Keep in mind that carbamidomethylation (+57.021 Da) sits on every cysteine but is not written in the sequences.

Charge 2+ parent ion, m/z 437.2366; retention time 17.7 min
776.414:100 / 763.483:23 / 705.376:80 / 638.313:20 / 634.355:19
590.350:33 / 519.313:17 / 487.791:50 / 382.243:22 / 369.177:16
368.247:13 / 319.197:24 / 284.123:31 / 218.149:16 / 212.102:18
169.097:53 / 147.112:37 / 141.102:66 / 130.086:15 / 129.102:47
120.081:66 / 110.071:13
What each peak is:
ion	m/z
y1-H2O	129.102
y1-NH3	130.086
a2	141.102
y1	147.112
b2	169.097
y2	218.149
b3	284.123
y3	319.197
y5	519.313
y6	590.350
b7-H2O	638.313
y7	705.376
y8	776.414
Top candidate: PADASITAK (confidence 99%)
Mods: none; Theoretical neutral mass: 872.4603 Da; Mass error: -1.9 ppm; Bond coverage: 7 of 8; Cleavage: one end was not made by the enzyme; Residues the ladder does not order: S5-I6

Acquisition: The peptides come from proteins digested with trypsin. Instrument of acquisition: Orbitrap Astral.